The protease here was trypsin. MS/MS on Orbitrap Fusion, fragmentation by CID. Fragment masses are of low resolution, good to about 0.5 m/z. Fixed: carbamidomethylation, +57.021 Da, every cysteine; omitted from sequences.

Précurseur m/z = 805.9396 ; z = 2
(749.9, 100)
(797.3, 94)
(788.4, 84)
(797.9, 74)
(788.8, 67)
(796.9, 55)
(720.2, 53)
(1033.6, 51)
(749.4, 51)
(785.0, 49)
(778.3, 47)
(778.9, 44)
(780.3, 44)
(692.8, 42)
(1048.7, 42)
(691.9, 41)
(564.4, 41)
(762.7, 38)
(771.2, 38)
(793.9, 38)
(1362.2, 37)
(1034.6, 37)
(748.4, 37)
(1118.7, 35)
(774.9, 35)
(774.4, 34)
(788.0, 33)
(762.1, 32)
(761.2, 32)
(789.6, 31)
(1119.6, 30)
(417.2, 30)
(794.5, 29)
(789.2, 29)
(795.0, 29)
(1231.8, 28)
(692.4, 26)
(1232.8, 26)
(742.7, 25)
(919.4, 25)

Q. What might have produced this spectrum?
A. LHELAQNQLFELR
Certainty: 0.99
Not ruled out: none in contention

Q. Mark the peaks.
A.
797.3 p-H2O++
749.4 y12++
564.4 y4 or b5
1118.7 y9
1119.6 y9 isotope
417.2 y3
1231.8 y10
692.4 b6
1232.8 y10 isotope
919.4 y7

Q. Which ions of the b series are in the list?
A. b6.

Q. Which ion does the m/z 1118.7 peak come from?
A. Assignment for m/z 1118.7: y9, i.e. the last 9 residues (AQNQLFELR), charge 1+.

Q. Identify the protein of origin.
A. Protein CASP (CASP, Q9LS42), residues 232 to 244; number of other genes with the same peptide: 2.